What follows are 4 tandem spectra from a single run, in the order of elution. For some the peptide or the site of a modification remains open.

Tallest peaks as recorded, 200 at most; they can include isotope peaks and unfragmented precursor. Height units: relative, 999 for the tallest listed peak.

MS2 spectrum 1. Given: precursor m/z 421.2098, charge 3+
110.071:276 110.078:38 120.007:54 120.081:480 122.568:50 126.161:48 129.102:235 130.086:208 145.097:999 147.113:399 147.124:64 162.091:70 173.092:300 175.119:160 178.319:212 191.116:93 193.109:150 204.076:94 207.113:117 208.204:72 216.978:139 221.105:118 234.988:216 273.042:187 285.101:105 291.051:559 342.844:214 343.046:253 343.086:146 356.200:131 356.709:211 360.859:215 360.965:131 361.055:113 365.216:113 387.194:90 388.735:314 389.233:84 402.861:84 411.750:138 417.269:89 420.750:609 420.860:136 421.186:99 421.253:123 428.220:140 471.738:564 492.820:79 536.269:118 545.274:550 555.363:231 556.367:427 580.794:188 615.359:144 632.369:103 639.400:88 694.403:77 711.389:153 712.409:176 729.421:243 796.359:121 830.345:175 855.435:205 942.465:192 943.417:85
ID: TAFSGSHQDAIK
Confidence in the match: 0.99
Close rivals: none
Measured neutral mass: 1260.608 Da
Peaks accounted for:
110.071 Imm-H
120.081 Imm-F
129.102 y1-H2O
130.086 y1-NH3
145.097 a2
147.113 y1
173.092 b2
356.200 y6^2
428.220 y8^2
471.738 y9^2
536.269 y10-H2O^2
545.274 y10^2
580.794 y11^2
711.389 y6
855.435 y8
942.465 y9

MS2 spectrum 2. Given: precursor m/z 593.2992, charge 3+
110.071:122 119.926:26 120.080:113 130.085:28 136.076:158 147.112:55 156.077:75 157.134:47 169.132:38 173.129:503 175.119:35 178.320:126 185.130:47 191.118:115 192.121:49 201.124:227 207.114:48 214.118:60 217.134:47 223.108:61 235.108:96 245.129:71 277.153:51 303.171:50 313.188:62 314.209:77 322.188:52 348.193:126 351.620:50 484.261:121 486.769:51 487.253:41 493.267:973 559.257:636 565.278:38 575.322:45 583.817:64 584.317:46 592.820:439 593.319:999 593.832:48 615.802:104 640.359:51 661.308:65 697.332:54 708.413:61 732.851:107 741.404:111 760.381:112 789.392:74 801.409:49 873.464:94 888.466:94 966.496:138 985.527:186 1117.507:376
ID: SIIAYIPGEGHNLQEH
Confidence in the match: 0.90
Close rivals: none
Measured neutral mass: 1776.876 Da
Peaks accounted for:
110.071 Imm-H
136.076 Imm-Y
156.077 y1
157.134 int(IA-CO)
173.129 a2
185.130 int(IA)
201.124 b2
207.114 int(AY-CO)
235.108 int(AY)
314.209 b3
348.193 int(IAY)
559.257 y10^2
615.802 y11^2
697.332 y12^2
732.851 y13^2
789.392 y14^2
1117.507 y10

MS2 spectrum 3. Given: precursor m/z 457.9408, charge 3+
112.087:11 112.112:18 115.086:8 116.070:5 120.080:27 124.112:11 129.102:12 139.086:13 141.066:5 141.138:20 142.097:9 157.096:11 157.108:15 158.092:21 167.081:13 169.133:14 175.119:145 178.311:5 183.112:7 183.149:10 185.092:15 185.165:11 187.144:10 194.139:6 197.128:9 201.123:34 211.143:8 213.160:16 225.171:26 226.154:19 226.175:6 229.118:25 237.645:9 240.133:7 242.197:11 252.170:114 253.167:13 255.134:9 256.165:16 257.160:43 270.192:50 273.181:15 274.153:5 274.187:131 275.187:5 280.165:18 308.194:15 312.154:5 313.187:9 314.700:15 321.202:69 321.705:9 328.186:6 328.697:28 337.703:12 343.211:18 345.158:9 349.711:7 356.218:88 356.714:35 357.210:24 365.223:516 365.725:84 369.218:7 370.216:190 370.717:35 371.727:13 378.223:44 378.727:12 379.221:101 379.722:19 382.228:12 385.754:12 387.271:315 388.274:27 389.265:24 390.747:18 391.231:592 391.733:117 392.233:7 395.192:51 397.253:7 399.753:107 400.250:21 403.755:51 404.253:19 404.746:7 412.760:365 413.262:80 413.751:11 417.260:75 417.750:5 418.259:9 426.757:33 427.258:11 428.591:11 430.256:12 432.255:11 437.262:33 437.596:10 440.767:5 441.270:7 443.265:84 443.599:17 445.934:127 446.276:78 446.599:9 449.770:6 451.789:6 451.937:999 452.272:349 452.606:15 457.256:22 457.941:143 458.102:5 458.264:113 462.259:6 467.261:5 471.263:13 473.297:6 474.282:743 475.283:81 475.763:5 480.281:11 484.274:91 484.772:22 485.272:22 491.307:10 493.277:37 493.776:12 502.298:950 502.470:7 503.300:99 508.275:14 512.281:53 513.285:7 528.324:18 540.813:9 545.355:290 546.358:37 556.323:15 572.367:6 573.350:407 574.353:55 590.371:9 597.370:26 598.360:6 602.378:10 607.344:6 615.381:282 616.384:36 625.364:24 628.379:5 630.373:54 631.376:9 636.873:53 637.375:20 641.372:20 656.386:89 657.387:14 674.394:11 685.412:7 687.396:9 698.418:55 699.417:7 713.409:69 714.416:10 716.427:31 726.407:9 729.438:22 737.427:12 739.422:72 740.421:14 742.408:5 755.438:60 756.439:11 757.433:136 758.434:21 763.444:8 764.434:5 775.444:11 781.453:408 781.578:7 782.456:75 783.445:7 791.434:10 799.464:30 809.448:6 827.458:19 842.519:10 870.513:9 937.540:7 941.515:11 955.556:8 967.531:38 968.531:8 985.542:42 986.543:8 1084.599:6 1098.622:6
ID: RLFGVTT(-18.01)LDIVR
Confidence in the match: 0.65
Close rivals: RLFGVT(-18.01)TLDIVR, 0.25
The site of the modification is ambiguous.
Measured neutral mass: 1370.801 Da
Peaks accounted for, taking the likeliest candidate:
112.087 Imm-R-NH3
120.080 Imm-F
129.102 int(GV-CO)
157.096 int(GV)
157.108 y1-H2O
158.092 y1-NH3
167.081 int(TT(-18.01)-H2O)
169.133 int(T(-18.01)L-CO)
175.119 y1
183.112 int(VT-H2O)
185.092 int(TT(-18.01))
185.165 int(IV-CO)
194.139 y3^2
197.128 int(T(-18.01)L)
201.123 int(VT)
213.160 int(IV)
229.118 int(LD)
237.645 b4^2
242.197 a2
253.167 b2-NH3
257.160 y2-NH3
270.192 b2
274.187 y2
275.187 y2+i
308.194 y5^2
312.154 int(T(-18.01)LD)
328.186 int(DIV)
328.697 b6-H2O^2
337.703 b6^2
349.711 y6^2
370.216 b7-H2O^2
370.717 b7-H2O^2+i
379.221 b7^2
379.722 b7^2+i
387.271 y3
388.274 y3+i
389.265 a3
391.231 y7-H2O^2
391.733 y7-H2O^2+i
392.233 y7-H2O^2+2i
417.260 b3
418.259 b3+i
426.757 b8-H2O^2
427.258 b8-H2O^2+i
440.767 y8-H2O^2
441.270 int(LDIV)
449.770 y8^2
451.937 precursor-H2O^3
452.272 precursor-H2O^3+i
452.606 precursor-H2O^3+2i
457.941 precursor^3
474.282 b4
475.283 b4+i
484.274 b9-H2O^2
484.772 b9-H2O^2+i
485.272 b9-H2O^2+2i
493.277 b9^2
493.776 b9^2+i
502.298 y4
503.300 y4+i
540.813 b10-H2O^2
545.355 a5
546.358 a5+i
556.323 b5-NH3
573.350 b5
574.353 b5+i
597.370 y5-H2O
598.360 y5-NH3
615.381 y5
616.384 y5+i
656.386 b6-H2O
657.387 b6-H2O+i
674.394 b6
698.418 y6
699.417 y6+i
729.438 a7
739.422 b7-H2O
740.421 b7-H2O+i
757.433 b7
758.434 b7+i
781.453 y7-H2O
782.456 y7-H2O+i
799.464 y7
842.519 a8
870.513 b8
937.540 y9-H2O
955.556 y9
967.531 b9-H2O
968.531 b9-H2O+i
985.542 b9
986.543 b9+i
1098.622 b10

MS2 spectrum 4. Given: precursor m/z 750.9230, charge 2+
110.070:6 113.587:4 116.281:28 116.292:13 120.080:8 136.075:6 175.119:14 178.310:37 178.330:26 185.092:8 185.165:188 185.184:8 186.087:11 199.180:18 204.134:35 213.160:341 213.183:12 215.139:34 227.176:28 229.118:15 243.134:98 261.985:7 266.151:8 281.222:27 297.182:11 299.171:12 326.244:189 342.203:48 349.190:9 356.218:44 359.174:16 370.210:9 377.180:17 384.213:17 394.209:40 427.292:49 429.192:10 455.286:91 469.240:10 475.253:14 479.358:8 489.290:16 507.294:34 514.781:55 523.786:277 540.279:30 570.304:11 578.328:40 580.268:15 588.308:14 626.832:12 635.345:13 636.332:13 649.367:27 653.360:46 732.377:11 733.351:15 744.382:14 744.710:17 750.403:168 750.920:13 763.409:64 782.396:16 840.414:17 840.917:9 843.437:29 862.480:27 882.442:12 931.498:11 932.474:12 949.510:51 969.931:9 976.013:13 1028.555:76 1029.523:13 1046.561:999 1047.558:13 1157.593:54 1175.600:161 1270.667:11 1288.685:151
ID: VLLEPSVNAAIW(+3.99)GK
Confidence in the match: 0.90
Close rivals: none
Measured neutral mass: 1499.831 Da
Peaks accounted for:
185.092 int(PS)
185.165 a2
186.087 int(NA)
199.180 int(LL-CO)
204.134 y2
213.160 b2
215.139 int(LE-CO)
227.176 int(LL)
243.134 int(LE)
326.244 b3
356.218 int(LLE)
370.210 int(NAAI)
377.180 y3-NH3
394.209 y3
427.292 a4
455.286 b4
469.240 int(PSVNA)
475.253 y9^2
507.294 y4
514.781 y10-H2O^2
523.786 y10^2
540.279 int(PSVNAA)
578.328 y5
588.308 y11^2
636.332 y12-NH3^2
649.367 y6
750.920 precursor^2
763.409 y7
862.480 y8
931.498 y9-H2O
932.474 y9-NH3
949.510 y9
1028.555 y10-H2O
1046.561 y10
1047.558 y10+i
1157.593 y11-H2O
1175.600 y11
1270.667 y12-H2O
1288.685 y12

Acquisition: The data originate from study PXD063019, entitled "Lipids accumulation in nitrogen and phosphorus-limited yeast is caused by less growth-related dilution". Species in the dataset: Yarrowia lipolytica and Rhodotorula toruloides. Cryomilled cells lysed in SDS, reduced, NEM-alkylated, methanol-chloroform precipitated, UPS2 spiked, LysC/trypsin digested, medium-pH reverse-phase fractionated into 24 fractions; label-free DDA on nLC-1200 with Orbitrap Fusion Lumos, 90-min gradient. Sample conditions: strain: IFO0880; material: cells; method: label-free data-dependent acquisition, Orbitrap Fusion Lumos. Digest: trypsin. These are HCD spectra.